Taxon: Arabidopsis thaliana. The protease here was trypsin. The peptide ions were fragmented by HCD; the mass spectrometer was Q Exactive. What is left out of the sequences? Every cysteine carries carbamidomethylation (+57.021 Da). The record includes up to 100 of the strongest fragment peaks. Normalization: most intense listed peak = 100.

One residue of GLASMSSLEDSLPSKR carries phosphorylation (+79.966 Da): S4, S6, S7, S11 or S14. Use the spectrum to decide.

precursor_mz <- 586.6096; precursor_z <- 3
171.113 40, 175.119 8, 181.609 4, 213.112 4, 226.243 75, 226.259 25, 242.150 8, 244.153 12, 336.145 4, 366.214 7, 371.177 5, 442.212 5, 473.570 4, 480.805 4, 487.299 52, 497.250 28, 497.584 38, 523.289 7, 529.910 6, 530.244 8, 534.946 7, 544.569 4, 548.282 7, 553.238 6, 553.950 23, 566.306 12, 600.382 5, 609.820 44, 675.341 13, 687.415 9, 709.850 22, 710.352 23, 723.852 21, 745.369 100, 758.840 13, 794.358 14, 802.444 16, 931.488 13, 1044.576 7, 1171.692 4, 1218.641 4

When tested against y11(2+) at 609.820, y12(2+) at 675.341 and y11 at 1218.641, the placement at S4 holds and the placement at S6 does not. Take y10(2+) at 566.306, y11(2+) at 609.820 and y12(2+) at 675.341: this evidence fits S4 and not S7. y11(2+) at 609.820, y12(2+) at 675.341 and y7 at 802.444 can be explained by S4 but not by S11. The position is S4, as in GLAS(+79.97)MSSLEDSLPSKR.

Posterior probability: 99%
Annotation: [(171.11, "b2"), (175.12, "y1"), (242.15, "b3"), (244.15, "y4(2+)"), (442.21, "b5-H3PO4"), (487.30, "y4"), (529.91, "y14(3+)"), (530.24, "y14(3+) 13C"), (553.95, "precursor-H3PO4(3+)"), (566.31, "y10(2+)"), (600.38, "y5"), (609.82, "y11(2+)"), (675.34, "y12(2+)"), (687.42, "y6"), (709.85, "y13-H3PO4(2+)"), (710.35, "y13-H3PO4(2+) 13C"), (745.37, "y14-H3PO4(2+)"), (758.84, "y13(2+)"), (794.36, "y14(2+)"), (802.44, "y7"), (931.49, "y8"), (1044.58, "y9"), (1218.64, "y11")]